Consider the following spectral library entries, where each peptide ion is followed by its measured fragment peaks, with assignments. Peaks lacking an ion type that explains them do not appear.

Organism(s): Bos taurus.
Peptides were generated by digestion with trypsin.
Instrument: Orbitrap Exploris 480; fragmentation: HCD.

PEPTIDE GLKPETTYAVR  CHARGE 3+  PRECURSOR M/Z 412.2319
112.087 = 0.05 (immonium R-NH3)
136.076 = 1.00 (immonium Y)
143.118 = 0.64 (a2+)
158.092 = 0.09 (y1-NH3+)
171.113 = 0.14 (b2+)
175.119 = 0.48 (y1+)
199.108 = 0.09 (internal PE-CO)
207.113 = 0.07 (internal YA-CO)
226.155 = 0.09 (internal KP)
227.102 = 0.12 (internal PE)
235.108 = 0.09 (internal YA)
237.123 = 0.11 (internal TY-CO)
254.647 = 0.04 (y4++)
257.160 = 0.08 (y2-NH3+)
265.118 = 0.08 (internal TY)
274.187 = 0.22 (y2+)
310.140 = 0.10 (internal PET-H2O)
328.150 = 0.08 (internal PET)
328.198 = 0.07 (y3-NH3+)
345.224 = 0.76 (y3+)
355.197 = 0.06 (b7-H2O++)
491.261 = 0.05 (y4-NH3+)
508.288 = 0.74 (y4+)
525.303 = 0.09 (b5+)
608.341 = 0.11 (b6-H2O+)
609.336 = 0.22 (y5+)
626.351 = 0.08 (b6+)
709.387 = 0.06 (b7-H2O+)
710.386 = 0.08 (y6+)
727.403 = 0.04 (b7+)
936.475 = 0.08 (y8+)
Confidence: almost certain

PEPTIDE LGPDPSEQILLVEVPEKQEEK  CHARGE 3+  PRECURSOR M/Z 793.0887
129.102 = 0.25 (y1-H2O+)
143.118 = 0.09 (a2+)
147.113 = 0.14 (y1+)
171.113 = 0.09 (b2+)
270.108 = 0.28 (internal GPD)
383.192 = 0.12 (b4+)
442.192 = 0.11 (internal PSEQ)
444.227 = 0.26 (y7++)
493.762 = 0.11 (y8++)
555.277 = 0.11 (internal PSEQI)
661.352 = 0.13 (y5+)
668.364 = 0.14 (internal PSEQIL)
824.379 = 0.16 (b8+)
887.447 = 1.00 (y7+)
937.464 = 0.26 (b9+)
986.514 = 0.24 (y8+)
998.037 = 0.42 (y17++)
1050.547 = 0.26 (b10+)
1055.556 = 0.10 (y18++)
1115.559 = 0.32 (y9+)
1163.629 = 0.11 (b11+)
1214.627 = 0.30 (y10+)
1327.711 = 0.22 (y11+)
1440.797 = 0.15 (y12+)
Confidence: almost certain

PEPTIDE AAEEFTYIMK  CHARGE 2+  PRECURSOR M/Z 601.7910
115.087 = 1.00 (a2+)
120.081 = 0.68 (immonium F)
129.102 = 0.59 (y1-H2O+)
130.086 = 0.37 (y1-NH3+)
136.076 = 0.42 (immonium Y)
143.081 = 0.82 (b2+)
147.113 = 0.73 (y1+)
272.123 = 0.14 (b3+)
278.153 = 0.40 (y2+)
391.237 = 0.26 (y3+)
554.300 = 0.31 (y4+)
655.350 = 0.33 (y5+)
802.417 = 0.47 (y6+)
931.459 = 0.40 (y7+)
1060.500 = 0.22 (y8+)
Confidence: almost certain

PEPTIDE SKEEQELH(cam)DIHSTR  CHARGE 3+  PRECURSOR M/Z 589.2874
110.071 = 0.64 (immonium H)
175.119 = 0.70 (y1+)
198.123 = 0.16 (b2-H2O+)
216.134 = 0.43 (b2+)
345.175 = 0.17 (b3+)
363.198 = 0.32 (y3+)
461.725 = 0.41 (y7++)
500.258 = 0.59 (y4+)
518.271 = 0.23 (y8++)
560.275 = 0.19 (y13+++)
577.258 = 0.16 (b9++)
582.790 = 0.17 (y9++)
583.289 = 0.23 (y9++ iso1)
613.341 = 0.52 (y5+)
638.309 = 0.28 (y10-NH3++)
646.820 = 0.15 (y10++)
702.337 = 0.23 (b11++)
711.342 = 0.44 (y11++)
728.368 = 0.81 (y6+)
766.858 = 0.41 (y12-H2O++)
775.864 = 1.00 (y12++)
922.444 = 0.51 (y7+)
1035.535 = 0.20 (y8+)
Confidence: highly likely